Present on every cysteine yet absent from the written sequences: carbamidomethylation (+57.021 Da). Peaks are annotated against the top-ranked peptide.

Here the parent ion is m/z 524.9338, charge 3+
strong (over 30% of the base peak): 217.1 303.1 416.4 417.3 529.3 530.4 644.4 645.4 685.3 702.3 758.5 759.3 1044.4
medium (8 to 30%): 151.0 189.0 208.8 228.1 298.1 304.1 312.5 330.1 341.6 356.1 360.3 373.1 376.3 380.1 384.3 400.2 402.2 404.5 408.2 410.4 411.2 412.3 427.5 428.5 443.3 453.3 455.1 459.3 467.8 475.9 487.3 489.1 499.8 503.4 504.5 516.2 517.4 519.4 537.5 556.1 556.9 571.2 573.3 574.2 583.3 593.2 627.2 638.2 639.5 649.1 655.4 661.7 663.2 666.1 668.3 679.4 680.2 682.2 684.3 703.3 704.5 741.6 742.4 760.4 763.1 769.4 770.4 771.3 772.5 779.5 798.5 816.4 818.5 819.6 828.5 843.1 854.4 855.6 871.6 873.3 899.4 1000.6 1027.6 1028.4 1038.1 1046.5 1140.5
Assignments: 217.1 (b2); 303.1 (y2); 330.1 (b3); 408.2 (b7^2); 416.4 (y3); 529.3 (y4); 573.3 (b5); 644.4 (y5); 645.4 (y5 13C); 684.3 (b6-H2O); 702.3 (b6); 758.5 (y6); 759.3 (y6 13C); 871.6 (y7); 1000.6 (y8); 1044.4 (b9)
Call: SELNEELNDLIQR
Match confidence: secure
Modified residues: none; Formula: C65H109N19O26; Calculated mass: 1571.7791 Da; Share of listed intensity explained: 36%; Bond coverage: 9 of 12; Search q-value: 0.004; Source protein: Pericentriolar material 1 protein (PCM1, Q15154); Residues: 336-348; Neutral mass: 1571.780 Da; Termini: one end was not made by the enzyme

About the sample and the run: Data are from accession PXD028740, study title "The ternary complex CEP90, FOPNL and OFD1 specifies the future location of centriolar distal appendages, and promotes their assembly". The biological material was derived from Homo sapiens. Sample conditions: strain: HEK293 Flp-In T-REx; material: centrosome-nucleus complexes; extract: streptavidin pull-down (BioID). Protein cleavage by trypsin. Recorded with CID fragmentation (instrument: Orbitrap Fusion). Fragment m/z values are accurate only to about 0.5.